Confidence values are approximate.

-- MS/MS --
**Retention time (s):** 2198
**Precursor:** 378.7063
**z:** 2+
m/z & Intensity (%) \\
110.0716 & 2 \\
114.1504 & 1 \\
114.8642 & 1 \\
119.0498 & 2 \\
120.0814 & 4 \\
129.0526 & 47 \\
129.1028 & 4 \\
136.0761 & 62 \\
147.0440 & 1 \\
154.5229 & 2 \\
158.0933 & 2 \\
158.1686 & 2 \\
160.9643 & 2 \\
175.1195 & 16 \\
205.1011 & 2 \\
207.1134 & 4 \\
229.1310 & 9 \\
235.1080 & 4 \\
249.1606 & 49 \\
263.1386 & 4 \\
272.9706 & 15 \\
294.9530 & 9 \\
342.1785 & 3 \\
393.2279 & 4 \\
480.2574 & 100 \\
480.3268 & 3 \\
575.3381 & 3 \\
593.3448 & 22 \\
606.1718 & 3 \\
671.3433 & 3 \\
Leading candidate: YISFAR
ID confidence: probable
Modifications: none | Molecular formula: C36H53N9O9 | Calculated mass: 755.3966 Da | Mass error: +1.9 ppm | Intensity explained: 73% | Protein's organism: Homo sapiens | Residues the ladder does not order: F4-A5
Ions assigned: y4+ (480.26), immonium Y (136.08), a2+ (249.16), y5+ (593.34), y1+ (175.12), y2-NH3+ (229.13), immonium F (120.08), y3+ (393.23), internal SF-CO (207.11), internal SF (235.11), y5-H2O+ (575.34), y1-NH3+ (158.09)

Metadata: Sample organism: Homo sapiens. The proteins had been digested by trypsin. The fragmentation method was HCD.